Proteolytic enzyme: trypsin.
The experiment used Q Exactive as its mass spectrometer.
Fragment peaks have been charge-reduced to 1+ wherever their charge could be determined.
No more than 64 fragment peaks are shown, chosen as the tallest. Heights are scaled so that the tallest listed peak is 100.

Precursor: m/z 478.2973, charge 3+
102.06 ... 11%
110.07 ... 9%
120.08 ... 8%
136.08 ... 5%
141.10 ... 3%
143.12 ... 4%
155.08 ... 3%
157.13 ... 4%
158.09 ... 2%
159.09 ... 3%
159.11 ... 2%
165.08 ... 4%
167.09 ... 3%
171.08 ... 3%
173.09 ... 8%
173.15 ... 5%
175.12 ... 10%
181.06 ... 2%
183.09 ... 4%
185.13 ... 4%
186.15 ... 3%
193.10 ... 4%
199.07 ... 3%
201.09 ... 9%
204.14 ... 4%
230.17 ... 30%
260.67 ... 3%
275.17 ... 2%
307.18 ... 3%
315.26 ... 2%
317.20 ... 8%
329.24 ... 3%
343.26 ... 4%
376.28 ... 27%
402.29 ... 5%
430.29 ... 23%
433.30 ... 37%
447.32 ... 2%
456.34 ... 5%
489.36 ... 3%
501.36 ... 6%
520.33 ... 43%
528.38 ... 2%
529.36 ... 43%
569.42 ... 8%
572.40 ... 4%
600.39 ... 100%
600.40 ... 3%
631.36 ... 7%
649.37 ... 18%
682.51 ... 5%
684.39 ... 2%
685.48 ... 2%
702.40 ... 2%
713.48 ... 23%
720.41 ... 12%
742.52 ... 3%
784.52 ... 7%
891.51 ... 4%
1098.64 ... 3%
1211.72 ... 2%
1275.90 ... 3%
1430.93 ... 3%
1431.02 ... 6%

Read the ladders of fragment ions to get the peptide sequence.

For precursor m/z 478.2973 and charge 3+: neutral mass 1431.870 Da.

y-ion ladder, read starting at the C-terminus, from H2O plus a proton (19.018):
y1 376.28: +357.26 = K(+229.16)
y2 433.30: +57.02 = G
y3 520.33: +87.03 = S
y4 649.37: +129.04 = E
y5 720.41: +71.04 = A
What is left from the last y ion to MH+: 712.47 = a gap of unknown composition

From the N-terminus, the b series, with one proton (1.007) as its origin:
b1 317.20: +316.19 = S with the terminal +229.16
b2 430.29: +113.09 = L/I
b3 529.36: +99.07 = V
b4 600.39: +71.03 = A
b5 713.48: +113.09 = L/I
b6 784.52: +71.04 = A

The peptide matched here is [TMT6plex]-SLVAIAESGK[TMT6plex]; its mass is calculated as 1431.870 Da. The ladders do not distinguish L from I.

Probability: 99%
Assignments:
mz,ion
376.28,y1 +K[TMT6plex]
433.30,y2 +G
520.33,y3 +S
260.67,y3++
649.37,y4 +E
720.41,y5 +A
317.20,b1 +[TMT6plex]-S
430.29,b2 +L
529.36,b3 +V
600.39,b4 +A
713.48,b5 +I
784.52,b6 +A
631.36,y4-H2O
702.40,y5-H2O
402.29,a2
501.36,a3
572.40,a4
685.48,a5
157.13,internal-AI-CO
173.09,internal-AE-CO
185.13,internal-AI
201.09,internal-AE
102.06,E immonium
230.17,tag ion